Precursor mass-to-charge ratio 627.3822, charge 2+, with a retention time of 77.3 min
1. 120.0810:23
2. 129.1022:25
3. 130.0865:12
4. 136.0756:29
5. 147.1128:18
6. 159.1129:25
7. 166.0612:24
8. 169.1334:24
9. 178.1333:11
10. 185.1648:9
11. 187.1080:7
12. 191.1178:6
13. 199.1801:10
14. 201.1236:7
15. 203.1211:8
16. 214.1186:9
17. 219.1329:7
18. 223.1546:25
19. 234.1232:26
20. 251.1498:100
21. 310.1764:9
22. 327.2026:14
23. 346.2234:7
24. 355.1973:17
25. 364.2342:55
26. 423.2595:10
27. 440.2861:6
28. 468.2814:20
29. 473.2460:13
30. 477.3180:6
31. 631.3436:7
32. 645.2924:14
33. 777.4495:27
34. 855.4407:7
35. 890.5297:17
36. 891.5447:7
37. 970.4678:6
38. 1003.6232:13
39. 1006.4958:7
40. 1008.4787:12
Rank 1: LHIIPSGILYK
Estimated probability: 99%
Molecular formula: C61H100N14O14 | Mass error: -3.6 ppm | Matched intensity: 59% | Bond coverage: 6 of 10 | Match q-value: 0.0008 | Observed mass: 1252.750 Da | Stretches of unproven order: L1-H2, P5-I8
Peak labels: 147.1128 y1 | 310.1764 y2 | 423.2595 y3 | 777.4495 y7 | 890.5297 y8 | 1003.6232 y9 | 251.1498 b2 | 364.2342 b3 | 477.3180 b4 | 129.1022 y1-H2O | 130.0865 y1-NH3 | 346.2234 b3-H2O | 223.1546 a2 | 355.1973 internal IPSG | 468.2814 internal PSGIL | 631.3436 internal PSGILY | 136.0756 imm. Y

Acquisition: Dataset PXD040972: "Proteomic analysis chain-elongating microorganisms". Cell pellets lysed by bead beating in TEAB/NaDOC/B-PER, TCA precipitation, reduction, alkylation, trypsin digestion, HLB SPE; nanoLC C18 (EASY-nLC 1200) with Q Exactive Plus Orbitrap, DDA top 10, label-free quantification. Experimental condition: organism: Clostridium kluyveri-dominated enrichment culture; material: cell pellet; medium: mineral medium. The proteins underwent trypsin digestion. MS2 fragmentation method: HCD.